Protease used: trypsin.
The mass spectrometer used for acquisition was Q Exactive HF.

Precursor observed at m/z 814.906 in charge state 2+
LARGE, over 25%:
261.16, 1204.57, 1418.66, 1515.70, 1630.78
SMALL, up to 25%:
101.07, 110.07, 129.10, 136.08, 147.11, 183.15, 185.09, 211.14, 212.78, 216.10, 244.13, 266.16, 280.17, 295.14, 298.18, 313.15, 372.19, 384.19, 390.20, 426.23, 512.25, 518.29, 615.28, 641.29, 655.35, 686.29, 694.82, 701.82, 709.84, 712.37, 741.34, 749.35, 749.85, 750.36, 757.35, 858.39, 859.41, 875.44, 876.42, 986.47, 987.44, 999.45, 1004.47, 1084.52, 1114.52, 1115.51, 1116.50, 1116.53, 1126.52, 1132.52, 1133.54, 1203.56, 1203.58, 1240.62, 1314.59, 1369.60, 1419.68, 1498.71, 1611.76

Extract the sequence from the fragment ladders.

The precursor m/z of 814.906 at charge 2+ translates to a neutral mass of 1627.797 Da.

Start at 19.018 (water plus a proton) and follow the y series from the C-terminus:
y1 147.11: +128.09 = K
y2 261.16: +114.05 = N
y3 390.20: +129.04 = E
y4 518.29: +128.09 = K
y5 655.35: +137.06 = H
y6 712.37: +57.02 = G
y7 875.44: +163.07 = Y
y8 1004.47: +129.03 = E
y9 1132.52: +128.05 = Q
y ion 1418.66: +286.14 = a stretch of undetermined residues
y ion 1515.70: +97.04 = P
Gap between the last y ion and the whole peptide (MH+): 113.10 = L/I

Reading the b ions from the N-terminus, with a proton (1.007) as the start:
b2 211.14: +210.13 = possibly L/I + P (order not shown)
b3 298.18: +87.04 = S
b4 426.23: +128.05 = Q

b 426.23 plus y 1132.52 differs from the neutral mass plus two protons by 71.06 = A

Matched peptide: IPSQAQEYGHKENK. Calculated mass: 1627.795 Da. Note that the steps do not separate L from I.

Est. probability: 99%
Peak assignments:
imm(Q)	101.07
imm(H)	110.07
y1-H2O	129.10
imm(Y)	136.08
y1	147.11
a2	183.15
internal PS	185.09
b2	211.14
internal SQ	216.10
y2-NH3	244.13
y2	261.16
internal HK	266.16
b3-H2O	280.17
internal PSQ-H2O	295.14
b3	298.18
internal PSQ	313.15
y3-H2O	372.19
internal PSQA	384.19
y3	390.20
b4	426.23
internal PSQAQ	512.25
y4	518.29
internal PSQAQE	641.29
y5	655.35
y12(2+)	709.84
y6	712.37
y13-H2O(2+)	749.35
y13-NH3(2+)	749.85
y7	875.44
y8-H2O	986.47
y8-NH3	987.44
y8	1004.47
y9-H2O	1114.52
y9-NH3	1115.51
y9	1132.52
y10	1203.58
y11-NH3	1314.59
y12	1418.66
y13-NH3	1498.71
y13	1515.70